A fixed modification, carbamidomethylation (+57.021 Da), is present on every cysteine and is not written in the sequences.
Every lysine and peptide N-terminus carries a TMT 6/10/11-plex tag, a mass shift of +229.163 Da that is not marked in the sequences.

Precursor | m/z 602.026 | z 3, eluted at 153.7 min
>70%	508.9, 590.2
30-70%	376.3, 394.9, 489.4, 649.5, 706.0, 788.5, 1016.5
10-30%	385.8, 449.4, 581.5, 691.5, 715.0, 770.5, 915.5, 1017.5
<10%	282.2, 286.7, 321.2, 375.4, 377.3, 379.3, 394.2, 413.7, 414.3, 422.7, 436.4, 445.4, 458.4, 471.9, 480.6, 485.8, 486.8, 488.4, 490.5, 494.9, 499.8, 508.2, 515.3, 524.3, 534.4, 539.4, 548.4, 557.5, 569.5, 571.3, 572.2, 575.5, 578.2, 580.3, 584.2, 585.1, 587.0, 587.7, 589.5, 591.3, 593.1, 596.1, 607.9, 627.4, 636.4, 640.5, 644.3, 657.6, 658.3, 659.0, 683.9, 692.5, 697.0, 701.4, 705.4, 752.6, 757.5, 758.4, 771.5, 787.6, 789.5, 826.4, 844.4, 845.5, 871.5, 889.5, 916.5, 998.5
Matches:
  WEVLSATPTTIK, probability 0.99
Cleavages seen: 8 of 11 | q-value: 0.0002 | Neutral mass: 1803.056 Da
Marked peaks: 376.3 is y1 | 377.3 is y1 iso1 | 394.9 is y5++ | 445.4 is y6++ | 449.4 is b6-H2O++ | 458.4 is b6++ | 489.4 is y2 | 490.5 is y2 iso1 | 499.8 is b7-H2O++ | 508.9 is b7++ | 548.4 is b8-H2O++ | 644.3 is b3 | 649.5 is b10-H2O++ | 658.3 is b10++ | 691.5 is y4 | 692.5 is y4 iso1 | 706.0 is b11-H2O++ | 715.0 is b11++ | 757.5 is b4 | 758.4 is b4 iso1 | 770.5 is y5-H2O | 788.5 is y5 | 789.5 is y5 iso1 | 826.4 is b5-H2O | 844.4 is b5 | 845.5 is b5 iso1 | 889.5 is y6 | 915.5 is b6 | 916.5 is b6 iso1 | 1016.5 is b7 | 1017.5 is b7 iso1

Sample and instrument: The sample was taken from Homo sapiens. Recorded for this sample: run type: fraction series; strain: Jurkat; material: cells; health: T-cell acute lymphoblastic leukemia cell line; time: 4 hours; tmt channels: vehicle (DMSO) x3, ALV1 1 µM, ALV2 1 µM; fraction: 1. Proteolysis was carried out with trypsin. The instrument in this experiment was Orbitrap Fusion Lumos; ions were fragmented by CID. Low-resolution MS/MS; allow 0.5 m/z on fragment masses.